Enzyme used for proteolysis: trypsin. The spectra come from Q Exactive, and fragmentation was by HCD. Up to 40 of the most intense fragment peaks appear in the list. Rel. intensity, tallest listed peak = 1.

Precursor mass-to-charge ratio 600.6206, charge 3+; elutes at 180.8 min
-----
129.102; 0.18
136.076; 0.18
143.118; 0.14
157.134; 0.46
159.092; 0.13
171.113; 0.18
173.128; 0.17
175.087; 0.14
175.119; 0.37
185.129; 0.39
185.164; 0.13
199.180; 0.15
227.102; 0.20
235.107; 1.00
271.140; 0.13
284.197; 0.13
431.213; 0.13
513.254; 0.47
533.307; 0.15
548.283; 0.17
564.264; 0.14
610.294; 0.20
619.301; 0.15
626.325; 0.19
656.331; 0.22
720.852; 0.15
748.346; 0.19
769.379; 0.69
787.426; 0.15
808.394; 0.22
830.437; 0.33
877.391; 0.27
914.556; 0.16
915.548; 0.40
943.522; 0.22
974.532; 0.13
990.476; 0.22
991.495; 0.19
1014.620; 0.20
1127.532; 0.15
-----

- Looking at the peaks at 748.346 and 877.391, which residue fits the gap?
  A gap of 129.045 fits glutamate (E), residue mass 129.043.

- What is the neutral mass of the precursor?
  Using (m/z − 1.00728) × 3, the mass is 1798.840 Da.

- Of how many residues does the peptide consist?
  Peptide length = 15 residues.

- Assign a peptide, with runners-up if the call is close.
  DFPELAHLEESELDR
How sure: 99%
Not ruled out: none found

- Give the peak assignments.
  175.119 is y1 | 235.107 is a2 | 513.254 is y13 3+ | 548.283 is internal PELAH | 564.264 is y9 2+ | 619.301 is y5 | 656.331 is y11 2+ | 720.852 is y12 2+ | 748.346 is y6 | 769.379 is y13 2+ | 877.391 is y7 | 990.476 is y8 | 1127.532 is y9